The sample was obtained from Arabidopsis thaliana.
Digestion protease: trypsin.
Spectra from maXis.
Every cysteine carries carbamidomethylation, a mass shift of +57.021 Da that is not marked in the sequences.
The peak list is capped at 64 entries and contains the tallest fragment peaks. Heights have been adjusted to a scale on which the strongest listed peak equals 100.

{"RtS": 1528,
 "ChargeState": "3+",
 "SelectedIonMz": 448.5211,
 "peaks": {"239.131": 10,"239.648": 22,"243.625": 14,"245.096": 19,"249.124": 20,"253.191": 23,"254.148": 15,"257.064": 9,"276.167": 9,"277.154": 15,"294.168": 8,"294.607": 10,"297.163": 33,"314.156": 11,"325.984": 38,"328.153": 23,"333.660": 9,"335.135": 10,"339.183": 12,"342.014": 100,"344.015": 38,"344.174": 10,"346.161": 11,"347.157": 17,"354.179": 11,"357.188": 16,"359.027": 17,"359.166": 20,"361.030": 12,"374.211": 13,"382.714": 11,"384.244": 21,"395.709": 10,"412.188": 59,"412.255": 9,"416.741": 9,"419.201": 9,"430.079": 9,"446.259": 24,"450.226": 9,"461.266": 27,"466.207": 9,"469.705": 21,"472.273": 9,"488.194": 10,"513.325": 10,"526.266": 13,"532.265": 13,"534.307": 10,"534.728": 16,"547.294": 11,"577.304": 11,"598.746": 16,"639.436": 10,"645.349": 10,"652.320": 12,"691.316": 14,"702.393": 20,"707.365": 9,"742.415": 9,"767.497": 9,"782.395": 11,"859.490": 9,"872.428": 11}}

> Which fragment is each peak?
y3^2+ +FRR 239.648 | y4^2+ +D 297.163 | y6^2+ +DD 412.188 | y7^2+ +D 469.705 | y9^2+ +EE 598.746 | y3-NH3 461.266 | y5-NH3 691.316 | y5-NH3^2+ 346.161 | a2 249.124

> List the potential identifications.
FEEDDDDFRR
Est. probability: 98%
Could also be: none found